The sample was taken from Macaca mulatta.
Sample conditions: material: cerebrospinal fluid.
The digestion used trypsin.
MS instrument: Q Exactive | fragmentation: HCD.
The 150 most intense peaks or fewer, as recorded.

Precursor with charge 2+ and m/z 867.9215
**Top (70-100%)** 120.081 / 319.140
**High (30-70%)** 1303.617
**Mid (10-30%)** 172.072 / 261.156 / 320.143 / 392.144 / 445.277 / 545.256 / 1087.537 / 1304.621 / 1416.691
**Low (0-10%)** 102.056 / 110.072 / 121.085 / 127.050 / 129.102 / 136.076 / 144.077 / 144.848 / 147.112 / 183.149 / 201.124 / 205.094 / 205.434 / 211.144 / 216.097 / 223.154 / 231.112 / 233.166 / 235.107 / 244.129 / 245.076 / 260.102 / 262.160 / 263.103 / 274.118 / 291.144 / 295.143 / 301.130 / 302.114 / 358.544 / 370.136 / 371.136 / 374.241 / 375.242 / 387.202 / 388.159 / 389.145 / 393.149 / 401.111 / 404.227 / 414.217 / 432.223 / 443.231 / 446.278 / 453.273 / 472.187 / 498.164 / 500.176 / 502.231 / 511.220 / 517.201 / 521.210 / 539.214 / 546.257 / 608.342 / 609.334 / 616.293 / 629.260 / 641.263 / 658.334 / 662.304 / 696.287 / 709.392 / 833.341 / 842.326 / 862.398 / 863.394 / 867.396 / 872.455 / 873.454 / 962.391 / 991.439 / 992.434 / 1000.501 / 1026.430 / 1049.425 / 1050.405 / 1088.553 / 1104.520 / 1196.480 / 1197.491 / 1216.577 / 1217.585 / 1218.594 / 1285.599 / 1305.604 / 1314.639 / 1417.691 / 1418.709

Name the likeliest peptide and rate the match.
NGFISESQYTYALNK
Conf.: 0.99

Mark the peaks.
319.14 → b(3)
120.08 → Imm-F
1303.62 → y(11)
172.07 → b(2)
1304.62 → y(11) isotope
261.16 → y(2)
1087.54 → y(9)
320.14 → b(3) isotope
445.28 → y(4)
1416.69 → y(12)
291.14 → a(3)
709.39 → y(6)
872.46 → y(7)
432.22 → b(4)
608.34 → y(5)
374.24 → y(3)
1216.58 → y(10)
129.10 → y(1)-H2O
1417.69 → y(12) isotope
235.11 → internal YA
302.11 → b(3)-NH3
301.13 → b(3)-H2O
1217.59 → y(10) isotope
1000.50 → y(8)
144.08 → a(2)
147.11 → y(1)
873.45 → y(7) isotope
121.09 → Imm-F isotope
446.28 → y(4) isotope
1285.60 → y(11)-H2O
201.12 → internal IS
244.13 → y(2)-NH3
1218.59 → y(10) 2nd isotope
136.08 → Imm-Y
404.23 → a(4)
414.22 → b(4)-H2O
502.23 → b(5)-NH3
216.10 → internal SQ
375.24 → y(3) isotope
102.06 → Imm-E
262.16 → y(2) isotope

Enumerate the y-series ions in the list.
y1, y2, y3, y4, y5, y6, y7, y8, y9, y10, y11 and y12.

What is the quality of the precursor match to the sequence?
The m/z should be 867.9203 in theory, so the error is +1.4 ppm.

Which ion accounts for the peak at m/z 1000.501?
mz=1000.501; ion=y(8); description=the last 8 residues (QYTYALNK), charge 1+

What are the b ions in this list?
b2, b3 and b4.